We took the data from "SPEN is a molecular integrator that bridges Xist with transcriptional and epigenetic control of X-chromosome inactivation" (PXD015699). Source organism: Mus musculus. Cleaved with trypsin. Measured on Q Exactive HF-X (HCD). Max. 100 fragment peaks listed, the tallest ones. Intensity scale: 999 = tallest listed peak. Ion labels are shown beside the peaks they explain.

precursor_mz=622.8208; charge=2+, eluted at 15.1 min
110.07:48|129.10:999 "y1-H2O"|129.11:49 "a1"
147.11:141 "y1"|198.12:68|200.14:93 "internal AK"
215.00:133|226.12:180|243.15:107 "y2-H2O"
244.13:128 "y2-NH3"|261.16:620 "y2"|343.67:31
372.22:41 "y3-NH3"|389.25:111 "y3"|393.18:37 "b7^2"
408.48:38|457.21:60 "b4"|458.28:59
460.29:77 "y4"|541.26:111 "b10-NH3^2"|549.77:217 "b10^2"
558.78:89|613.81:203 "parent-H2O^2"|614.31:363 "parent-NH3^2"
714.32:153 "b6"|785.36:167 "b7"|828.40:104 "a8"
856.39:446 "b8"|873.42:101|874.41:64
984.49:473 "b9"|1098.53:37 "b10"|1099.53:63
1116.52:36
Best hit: RGNEQEAAKNK
Est. probability: 99%
Modified residues: none; Intensity explained: 84%; Cleavages seen: 6 of 10; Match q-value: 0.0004; Species: Mus musculus; Measured neutral mass: 1243.627 Da